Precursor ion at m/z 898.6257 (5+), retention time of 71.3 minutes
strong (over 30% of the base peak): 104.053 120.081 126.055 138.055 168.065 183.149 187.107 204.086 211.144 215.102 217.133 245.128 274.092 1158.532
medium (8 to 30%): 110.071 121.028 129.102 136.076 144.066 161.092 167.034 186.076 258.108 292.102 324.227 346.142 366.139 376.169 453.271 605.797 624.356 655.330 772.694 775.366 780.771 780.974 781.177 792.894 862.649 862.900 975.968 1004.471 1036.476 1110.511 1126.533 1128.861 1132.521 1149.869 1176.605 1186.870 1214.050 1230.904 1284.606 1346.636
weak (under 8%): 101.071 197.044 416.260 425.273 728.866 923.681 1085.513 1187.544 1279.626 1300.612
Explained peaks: 416.260 -> y3 +LQR, 624.356 -> y5 +AH, 1085.513 -> y9, 1284.606 -> y11 +AQ, 775.366 -> y13²⁺ +HQ, 1036.476 -> y17²⁺, 1158.532 -> y19²⁺ +PF, 772.694 -> y19³⁺, 1149.869 -> y28³⁺, 1300.612 -> y32³⁺, 215.102 -> b2 +N(+0.98)V, 346.142 -> b3 +M, 1004.471 -> y17-CH4SO²⁺, 1126.533 -> y19-CH4SO²⁺, 1214.050 -> y20-NH3²⁺, 187.107 -> a2, 324.227 -> internal-PLL, 376.169 -> internal-MPF, 453.271 -> internal-PLLE, 101.071 -> Imm-Q, 104.053 -> Imm-M, 110.071 -> Imm-H, 120.081 -> Imm-F, 136.076 -> Imm-Y
Rank 1: N(+0.98)VMPFPLLEPFNFHDVFQPFYDMIHQAQQAM(+15.99)DAHLQR, 90%
Theoretical neutral mass: 4488.0918 Da
Precursor mass error: +0.1 ppm

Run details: Proteins were cut into peptides with trypsin. The mass spectrometer used for acquisition was Q Exactive HF-X.